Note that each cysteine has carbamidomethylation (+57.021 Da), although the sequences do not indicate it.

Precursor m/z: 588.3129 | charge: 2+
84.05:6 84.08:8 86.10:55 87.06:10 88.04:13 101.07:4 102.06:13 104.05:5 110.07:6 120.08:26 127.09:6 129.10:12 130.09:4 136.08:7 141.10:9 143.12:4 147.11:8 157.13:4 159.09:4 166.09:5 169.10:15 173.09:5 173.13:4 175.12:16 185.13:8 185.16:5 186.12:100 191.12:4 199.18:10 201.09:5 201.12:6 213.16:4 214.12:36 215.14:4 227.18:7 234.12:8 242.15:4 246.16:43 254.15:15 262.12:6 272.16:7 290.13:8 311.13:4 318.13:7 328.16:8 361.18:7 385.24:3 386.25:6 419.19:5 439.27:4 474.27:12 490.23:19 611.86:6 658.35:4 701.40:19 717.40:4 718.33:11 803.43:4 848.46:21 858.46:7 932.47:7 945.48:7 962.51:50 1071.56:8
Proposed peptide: NVNFNILDAR
Conf.: 99%
Lower-ranked matches: -
Modifications: none
Calculated mass: 1174.6095 Da
Mass error: +1.5 ppm
Backbone bonds with an ion: 7 of 9
Protein match: Uncharacterized protein (PSYICH_LOCUS1579, A0A9P0CEA1)
Protein positions: 77-86
Species: Psylliodes chrysocephalus
Order taken from the database: N1-V2, N5-I6
Peak labels: L/I immonium 86.10; a1 87.06; D immonium 88.04; F immonium 120.08; y1 175.12; a2 186.12; internal-IL-CO 199.18; b2 214.12; internal-IL 227.18; internal-NF-CO 234.12; y2 246.16; internal-NF 262.12; b3-NH3 311.13; b3 328.16; y3 361.18; y4 474.27; y6 701.40; y7 848.46; y8-NH3 945.48; y8 962.51

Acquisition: Sampled organism(s): Psylliodes chrysocephalus. Sample conditions: material: whole body, adult females (pool of 4). Peptides were generated by digestion with trypsin. The peptide ions were fragmented by HCD; the mass spectrometer was Q Exactive.